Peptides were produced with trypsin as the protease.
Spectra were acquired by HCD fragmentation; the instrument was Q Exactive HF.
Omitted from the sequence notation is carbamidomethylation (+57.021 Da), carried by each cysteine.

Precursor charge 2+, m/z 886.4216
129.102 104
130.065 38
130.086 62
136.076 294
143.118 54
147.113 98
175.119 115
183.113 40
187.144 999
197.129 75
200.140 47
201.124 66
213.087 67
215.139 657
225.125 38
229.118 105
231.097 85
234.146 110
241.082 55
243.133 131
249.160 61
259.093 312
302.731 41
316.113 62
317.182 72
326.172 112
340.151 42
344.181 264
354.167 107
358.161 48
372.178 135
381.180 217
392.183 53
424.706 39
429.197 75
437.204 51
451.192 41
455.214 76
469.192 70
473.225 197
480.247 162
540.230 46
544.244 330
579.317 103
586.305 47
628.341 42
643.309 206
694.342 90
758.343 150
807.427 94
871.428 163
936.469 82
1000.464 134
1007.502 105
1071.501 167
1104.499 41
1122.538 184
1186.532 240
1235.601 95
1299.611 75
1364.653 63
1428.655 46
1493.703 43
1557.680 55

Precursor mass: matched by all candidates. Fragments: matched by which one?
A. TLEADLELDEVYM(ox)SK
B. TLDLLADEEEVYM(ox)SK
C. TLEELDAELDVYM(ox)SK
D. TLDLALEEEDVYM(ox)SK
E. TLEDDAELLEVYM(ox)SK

C
b and y ion matches: 10 for A, 9 for B, 16 for C, 8 for D and 10 for E.

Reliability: 99%
Fragment assignments: 187.144 (a2); 215.139 (b2); 544.244 (y4); 259.093 (internal-EE); 136.076 (Imm-Y); 344.181 (b3); 1186.532 (y10); 381.180 (y3); 643.309 (y5); 473.225 (b4); 1122.538 (y10-CH4SO); 1071.501 (y9); 871.428 (y7); 480.247 (y4-CH4SO); 758.343 (y6); 372.178 (internal-LEE); 1000.464 (y8); 243.133 (internal-LE); 326.172 (b3-H2O); 234.146 (y2); 354.167 (internal-LEE-H2O); 229.118 (internal-LD); 1007.502 (y9-CH4SO); 129.102 (y1-H2O); 579.317 (y5-CH4SO); 147.113 (y1); 807.427 (y7-CH4SO); 694.342 (y6-CH4SO); 231.097 (internal-EE-CO); 936.469 (y8-CH4SO); 455.214 (b4-H2O); 1299.611 (y11); 197.129 (b2-H2O); 429.197 (internal-ELDA); 317.182 (y3-CH4SO); 201.124 (internal-LD-CO); 1364.653 (y12-CH4SO); 316.113 (internal-DAE); 130.086 (y1-NH3); 241.082 (internal-EE-H2O); 358.161 (internal-ELD); 586.305 (b5); 1428.655 (y12); 1493.703 (y13-CH4SO); 340.151 (internal-ELD-H2O); 225.125 (internal-LE-H2O)